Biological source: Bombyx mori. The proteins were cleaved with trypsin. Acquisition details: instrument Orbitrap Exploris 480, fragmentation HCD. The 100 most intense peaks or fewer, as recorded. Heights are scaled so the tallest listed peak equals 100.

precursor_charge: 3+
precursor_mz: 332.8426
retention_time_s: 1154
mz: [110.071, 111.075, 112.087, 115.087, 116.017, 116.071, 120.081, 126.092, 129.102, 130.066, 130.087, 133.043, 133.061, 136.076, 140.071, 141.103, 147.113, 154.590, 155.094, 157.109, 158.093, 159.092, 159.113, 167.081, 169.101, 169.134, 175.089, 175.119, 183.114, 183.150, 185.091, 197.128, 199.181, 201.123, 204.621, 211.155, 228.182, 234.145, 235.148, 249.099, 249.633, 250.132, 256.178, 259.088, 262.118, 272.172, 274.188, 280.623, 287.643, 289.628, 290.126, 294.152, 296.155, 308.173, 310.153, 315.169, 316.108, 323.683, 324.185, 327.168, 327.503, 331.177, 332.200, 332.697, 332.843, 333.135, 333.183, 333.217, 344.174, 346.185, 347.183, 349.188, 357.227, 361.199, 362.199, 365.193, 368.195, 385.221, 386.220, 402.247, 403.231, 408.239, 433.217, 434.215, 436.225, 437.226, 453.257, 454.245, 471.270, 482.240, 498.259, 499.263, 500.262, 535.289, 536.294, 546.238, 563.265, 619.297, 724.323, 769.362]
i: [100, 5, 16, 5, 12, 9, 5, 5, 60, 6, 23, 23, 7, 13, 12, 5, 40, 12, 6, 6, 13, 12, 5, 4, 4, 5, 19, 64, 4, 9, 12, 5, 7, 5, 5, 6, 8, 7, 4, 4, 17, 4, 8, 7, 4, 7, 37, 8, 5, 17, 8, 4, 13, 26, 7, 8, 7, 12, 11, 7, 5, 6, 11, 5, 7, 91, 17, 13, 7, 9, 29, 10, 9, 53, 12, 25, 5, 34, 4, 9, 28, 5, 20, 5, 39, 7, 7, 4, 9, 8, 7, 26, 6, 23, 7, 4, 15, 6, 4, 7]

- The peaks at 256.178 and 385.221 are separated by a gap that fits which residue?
  They sit 129.043 apart, and that matches glutamate (E) (residue mass 129.043).

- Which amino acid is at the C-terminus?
  Arginine (R).

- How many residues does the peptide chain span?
  7 residues in total.

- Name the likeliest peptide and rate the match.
  RVENHWR (99%)

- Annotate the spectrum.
  110.071 imm. H; 111.075 imm. H iso1; 112.087 imm. R-NH3; 120.081 b(2)-NH3++; 157.109 y(1)-H2O; 158.093 y(1)-NH3; 159.092 imm. W; 175.119 y(1); 228.182 a(2); 249.633 y(3)++; 250.132 b(4)++; 256.178 b(2); 310.153 b(5)-NH3++; 327.168 p-NH3+++; 327.503 p-NH3+++ iso1; 332.843 p+++; 344.174 y(2)-NH3; 357.227 a(3); 361.199 y(2); 362.199 y(2) iso1; 368.195 b(3)-NH3; 385.221 b(3); 471.270 a(4); 482.240 b(4)-NH3; 498.259 y(3); 499.263 b(4); 500.262 b(4) iso1; 619.297 b(5)-NH3; 724.323 y(5)-NH3

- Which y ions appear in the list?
  y1, y2 and y3.

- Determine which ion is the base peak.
  m/z 110.071 is labelled imm. H, which refers to the immonium ion of histidine.

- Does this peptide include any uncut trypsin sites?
  1, on the C-terminal side of R1.

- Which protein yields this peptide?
  protein-synthesizing GTPase (eIF2g, Q684K3), residues 444 to 450.